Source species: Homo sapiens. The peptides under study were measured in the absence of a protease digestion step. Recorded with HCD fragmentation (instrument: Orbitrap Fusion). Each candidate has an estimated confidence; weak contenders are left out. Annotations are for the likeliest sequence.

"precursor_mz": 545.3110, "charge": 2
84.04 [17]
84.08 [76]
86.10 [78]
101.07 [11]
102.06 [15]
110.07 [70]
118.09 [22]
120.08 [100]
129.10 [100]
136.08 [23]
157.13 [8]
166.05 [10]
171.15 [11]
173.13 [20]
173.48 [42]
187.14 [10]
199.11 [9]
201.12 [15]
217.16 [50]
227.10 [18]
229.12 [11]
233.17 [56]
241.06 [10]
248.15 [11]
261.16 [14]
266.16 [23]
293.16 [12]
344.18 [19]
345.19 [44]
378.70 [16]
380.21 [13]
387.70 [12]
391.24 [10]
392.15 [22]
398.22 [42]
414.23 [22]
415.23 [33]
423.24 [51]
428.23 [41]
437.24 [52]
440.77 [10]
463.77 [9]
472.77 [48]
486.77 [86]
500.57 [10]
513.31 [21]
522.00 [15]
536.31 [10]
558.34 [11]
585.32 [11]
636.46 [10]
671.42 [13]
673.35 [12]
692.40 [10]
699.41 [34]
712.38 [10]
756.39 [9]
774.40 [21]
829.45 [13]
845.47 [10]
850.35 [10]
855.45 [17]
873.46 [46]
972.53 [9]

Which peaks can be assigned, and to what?
imm. K-NH3 at 84.08; imm. L/I at 86.10; imm. H at 110.07; y1 at 118.09; imm. F at 120.08; internal TV-CO at 173.13; internal TV at 201.12; y2 at 217.16; a2 at 233.17; b2 at 261.16; internal HK at 266.16; b6-H2O(2+) at 378.70; b3-H2O at 380.21; b6(2+) at 387.70; b3 at 398.22; y7(2+) at 415.23; b7-H2O(2+) at 428.23; b7(2+) at 437.24; b8(2+) at 486.77; p-CH4SO(2+) at 513.31; p-H2O(2+) at 536.31; b5 at 673.35; y6 at 692.40; b6-H2O at 756.39; b6 at 774.40; a7 at 845.47; b7-H2O at 855.45; b7 at 873.46; b8 at 972.53

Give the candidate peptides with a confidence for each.
FLHKM[Oxidation]TVVV
Confidence: secure

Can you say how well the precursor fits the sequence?
The m/z calculates to 545.3099, so the error is +2.0 ppm.

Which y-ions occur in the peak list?
y1, y2, y6 and y7.

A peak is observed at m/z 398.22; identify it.
m/z 398.22 represents b3, namely the first 3 residues (FLH), charge 1+.

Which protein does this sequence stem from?
Zinc finger protein 644 (ZNF644, Q9H582), residues 832 to 840.